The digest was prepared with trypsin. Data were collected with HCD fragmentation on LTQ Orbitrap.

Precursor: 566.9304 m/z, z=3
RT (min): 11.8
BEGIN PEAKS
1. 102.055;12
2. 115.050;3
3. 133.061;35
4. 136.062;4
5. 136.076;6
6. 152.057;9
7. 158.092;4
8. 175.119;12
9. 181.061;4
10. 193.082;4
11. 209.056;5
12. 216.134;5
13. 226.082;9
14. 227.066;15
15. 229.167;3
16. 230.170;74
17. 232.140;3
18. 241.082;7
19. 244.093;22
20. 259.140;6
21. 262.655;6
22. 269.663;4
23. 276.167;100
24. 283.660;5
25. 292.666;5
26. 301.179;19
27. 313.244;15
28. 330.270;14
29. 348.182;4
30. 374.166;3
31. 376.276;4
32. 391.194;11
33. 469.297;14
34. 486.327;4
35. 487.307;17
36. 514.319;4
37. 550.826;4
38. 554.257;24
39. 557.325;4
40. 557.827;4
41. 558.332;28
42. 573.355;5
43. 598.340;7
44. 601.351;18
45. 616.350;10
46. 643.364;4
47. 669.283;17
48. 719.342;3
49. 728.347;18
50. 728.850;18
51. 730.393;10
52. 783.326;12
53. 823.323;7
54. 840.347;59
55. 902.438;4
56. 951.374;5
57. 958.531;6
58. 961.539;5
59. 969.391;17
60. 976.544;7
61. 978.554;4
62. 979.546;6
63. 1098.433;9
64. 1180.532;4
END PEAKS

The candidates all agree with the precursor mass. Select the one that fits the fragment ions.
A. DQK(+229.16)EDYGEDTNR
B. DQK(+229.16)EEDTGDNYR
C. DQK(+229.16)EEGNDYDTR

C fits best. Matching b and y ions: 8 for A, 9 for B and 14 for C.

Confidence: firm, 99%
Peak identities:
102.06 → Imm-E
136.08 → Imm-Y
158.09 → y1-NH3
175.12 → y1
226.08 → b2-H2O
227.07 → b2-NH3
230.17 → tag ion
244.09 → b2
259.14 → y2-NH3
276.17 → y2
292.67 → b3-NH3++
301.18 → b3++
374.17 → y3-NH3
391.19 → y3
469.30 → internal K(+229.16)E-H2O
486.33 → internal QK(+229.16)
487.31 → internal K(+229.16)E
554.26 → y4
573.36 → a3
598.34 → internal K(+229.16)EE-H2O
601.35 → b3
616.35 → internal K(+229.16)EE
669.28 → y5
719.34 → y10-H2O++
728.35 → y10++
728.85 → y10++ 13C
730.39 → b4
783.33 → y6
823.32 → y7-NH3
840.35 → y7
951.37 → y8-H2O
969.39 → y8
1098.43 → y9